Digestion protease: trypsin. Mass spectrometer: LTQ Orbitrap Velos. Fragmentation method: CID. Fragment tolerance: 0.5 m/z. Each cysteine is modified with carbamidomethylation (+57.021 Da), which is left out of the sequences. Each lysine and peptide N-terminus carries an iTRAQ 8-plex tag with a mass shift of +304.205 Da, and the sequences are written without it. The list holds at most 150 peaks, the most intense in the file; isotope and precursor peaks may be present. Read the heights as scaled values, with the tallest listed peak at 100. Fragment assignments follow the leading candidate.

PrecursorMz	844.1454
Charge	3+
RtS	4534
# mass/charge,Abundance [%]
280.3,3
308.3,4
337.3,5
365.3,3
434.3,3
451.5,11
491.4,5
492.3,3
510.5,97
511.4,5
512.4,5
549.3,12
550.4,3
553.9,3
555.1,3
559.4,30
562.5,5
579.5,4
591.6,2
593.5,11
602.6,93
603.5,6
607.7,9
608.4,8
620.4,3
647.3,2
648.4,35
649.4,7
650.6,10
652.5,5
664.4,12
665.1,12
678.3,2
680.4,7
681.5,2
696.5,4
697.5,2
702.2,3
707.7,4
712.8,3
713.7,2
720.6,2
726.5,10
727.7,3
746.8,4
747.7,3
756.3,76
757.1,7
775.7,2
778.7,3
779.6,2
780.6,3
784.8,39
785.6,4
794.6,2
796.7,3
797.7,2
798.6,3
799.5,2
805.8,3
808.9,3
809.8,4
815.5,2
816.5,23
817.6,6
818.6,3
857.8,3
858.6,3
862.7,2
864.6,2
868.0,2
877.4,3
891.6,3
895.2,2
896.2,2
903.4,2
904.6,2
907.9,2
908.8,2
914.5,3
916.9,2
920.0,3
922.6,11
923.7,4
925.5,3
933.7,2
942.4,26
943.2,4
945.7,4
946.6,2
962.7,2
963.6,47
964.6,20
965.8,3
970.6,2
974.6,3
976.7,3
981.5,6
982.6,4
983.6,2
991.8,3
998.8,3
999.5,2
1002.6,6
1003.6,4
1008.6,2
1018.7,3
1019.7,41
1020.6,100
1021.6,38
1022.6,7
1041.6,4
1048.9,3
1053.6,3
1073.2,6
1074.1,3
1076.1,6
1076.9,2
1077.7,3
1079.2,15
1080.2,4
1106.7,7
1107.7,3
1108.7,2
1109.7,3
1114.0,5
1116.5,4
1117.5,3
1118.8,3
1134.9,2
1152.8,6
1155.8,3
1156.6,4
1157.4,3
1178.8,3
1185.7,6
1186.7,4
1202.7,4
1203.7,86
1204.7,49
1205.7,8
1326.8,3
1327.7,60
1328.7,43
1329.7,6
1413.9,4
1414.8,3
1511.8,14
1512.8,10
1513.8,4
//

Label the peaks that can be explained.
y1 +K at 451.5, y2 +Q at 579.5, y3 +F at 726.5, y5 +PV at 922.6, y6 +P at 1019.7, y6^2 at 510.5, y7 +S at 1106.7, y8 +P at 1203.7, y8^2 at 602.6, y10 +PL at 1413.9, y12^2 +GP at 784.8, y15^2 +PAF at 942.4, b2 +ED at 549.3, b3 +V at 648.4, b5 +PA at 816.5, b6 +F at 963.6, b7 +G at 1020.6, b8^2 +P at 559.4, b9^2 +P at 607.7, b10 +L at 1327.7, b10^2 at 664.4, b12 +PS at 1511.8, a3 at 620.4, y11^2 or b12^2 at 756.3, b2 isotope at 550.4, b3 isotope at 649.4, y3 isotope at 727.7, b5 isotope at 817.6, y5 isotope at 923.7, b6 isotope at 964.6, b7 isotope at 1021.6, y7 isotope at 1107.7, y8 isotope at 1204.7, b10 isotope at 1328.7, y10 isotope at 1414.8, b12 isotope at 1512.8

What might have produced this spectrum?
- EDVPAFGPPLPSPPVFQK (prob. 0.99)

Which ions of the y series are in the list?
y1, y2, y3, y5, y6, y7, y8, y10, y12 and y15.